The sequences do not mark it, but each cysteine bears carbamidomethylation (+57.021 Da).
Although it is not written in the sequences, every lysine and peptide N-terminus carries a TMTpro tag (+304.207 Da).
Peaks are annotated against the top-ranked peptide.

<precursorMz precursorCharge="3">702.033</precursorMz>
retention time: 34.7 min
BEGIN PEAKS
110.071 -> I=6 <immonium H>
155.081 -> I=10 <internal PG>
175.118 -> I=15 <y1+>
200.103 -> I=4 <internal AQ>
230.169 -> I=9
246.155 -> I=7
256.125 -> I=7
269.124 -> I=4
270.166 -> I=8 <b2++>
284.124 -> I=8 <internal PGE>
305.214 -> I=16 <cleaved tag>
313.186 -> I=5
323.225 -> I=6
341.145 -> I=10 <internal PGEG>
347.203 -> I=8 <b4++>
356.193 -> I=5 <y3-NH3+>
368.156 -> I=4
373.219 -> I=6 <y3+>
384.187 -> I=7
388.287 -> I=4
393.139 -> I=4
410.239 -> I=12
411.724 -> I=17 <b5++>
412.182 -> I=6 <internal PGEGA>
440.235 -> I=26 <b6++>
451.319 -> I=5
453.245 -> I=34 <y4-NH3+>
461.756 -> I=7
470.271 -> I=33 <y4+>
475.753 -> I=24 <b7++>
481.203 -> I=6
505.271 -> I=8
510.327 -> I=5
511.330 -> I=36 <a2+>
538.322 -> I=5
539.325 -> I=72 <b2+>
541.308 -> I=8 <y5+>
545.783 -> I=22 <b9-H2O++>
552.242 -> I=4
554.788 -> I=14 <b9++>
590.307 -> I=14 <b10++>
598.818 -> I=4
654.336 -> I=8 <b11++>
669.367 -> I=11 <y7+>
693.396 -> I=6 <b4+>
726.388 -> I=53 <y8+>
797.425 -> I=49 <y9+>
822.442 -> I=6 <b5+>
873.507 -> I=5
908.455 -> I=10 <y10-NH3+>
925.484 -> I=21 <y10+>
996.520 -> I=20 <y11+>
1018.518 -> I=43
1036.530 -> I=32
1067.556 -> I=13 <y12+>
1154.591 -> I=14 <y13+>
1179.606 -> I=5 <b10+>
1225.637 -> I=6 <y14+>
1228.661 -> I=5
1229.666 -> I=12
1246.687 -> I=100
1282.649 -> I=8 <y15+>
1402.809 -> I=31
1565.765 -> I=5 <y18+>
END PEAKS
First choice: PHPGEGASAAQAGGAAPPTR
Confidence in the match: secure, 99%
Mods: only the fixed ones; Explained intensity: 65%; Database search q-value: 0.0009; Measured neutral mass: 2103.077 Da; Order not fixed by the main ion series: P1-H2, P3-G4, G14-A15, P18-T19

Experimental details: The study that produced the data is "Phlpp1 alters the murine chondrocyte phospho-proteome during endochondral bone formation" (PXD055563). The sample originates from Mus musculus. Recorded for this sample: material: chondrocytes; extract: total protein (unenriched); fraction: 05. Digested with trypsin. Mass spectrometer used: Orbitrap Fusion Lumos.